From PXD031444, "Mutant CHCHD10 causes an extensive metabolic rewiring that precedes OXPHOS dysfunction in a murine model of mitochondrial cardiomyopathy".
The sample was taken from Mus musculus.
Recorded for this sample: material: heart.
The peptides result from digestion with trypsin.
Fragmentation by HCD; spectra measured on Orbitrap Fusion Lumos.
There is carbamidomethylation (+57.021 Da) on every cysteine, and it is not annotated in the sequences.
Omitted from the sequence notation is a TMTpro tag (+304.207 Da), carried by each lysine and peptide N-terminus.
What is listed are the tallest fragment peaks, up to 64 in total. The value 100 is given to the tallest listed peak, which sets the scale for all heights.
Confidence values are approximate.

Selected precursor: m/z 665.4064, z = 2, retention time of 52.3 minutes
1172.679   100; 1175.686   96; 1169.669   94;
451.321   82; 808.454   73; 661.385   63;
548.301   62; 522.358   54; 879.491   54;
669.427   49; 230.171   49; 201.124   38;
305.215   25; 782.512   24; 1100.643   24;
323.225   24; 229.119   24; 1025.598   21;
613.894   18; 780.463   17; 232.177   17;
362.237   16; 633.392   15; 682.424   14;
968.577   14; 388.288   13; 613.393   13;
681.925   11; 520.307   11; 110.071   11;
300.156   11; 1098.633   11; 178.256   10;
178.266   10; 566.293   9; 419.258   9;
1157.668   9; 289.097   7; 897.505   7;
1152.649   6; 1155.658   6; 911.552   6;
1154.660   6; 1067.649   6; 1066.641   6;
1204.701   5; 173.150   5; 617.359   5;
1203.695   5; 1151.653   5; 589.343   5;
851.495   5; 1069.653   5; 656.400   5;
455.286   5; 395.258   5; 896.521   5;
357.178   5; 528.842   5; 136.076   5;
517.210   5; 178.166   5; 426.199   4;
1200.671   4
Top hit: GGELFAK
Chance of being right: 0.99
Mods: only the fixed ones
Formula: C49[13C]14H102N10[15N]4O16
Calculated monoisotopic mass: 1328.7949 Da
Precursor error: +2.5 ppm
Protein's organism: Mus musculus
Identified fragments:
- 300.156: GEL internal
- 305.215: whole tag
- 362.237: b1
- 419.258: b2
- 451.321: y1
- 520.307: a3
- 522.358: y2
- 548.301: b3
- 633.392: a4
- 656.400: precursor-18^2+
- 661.385: b4
- 669.427: y3
- 780.463: a5
- 782.512: y4
- 808.454: b5
- 851.495: a6
- 879.491: b6
- 911.552: y5
- 968.577: y6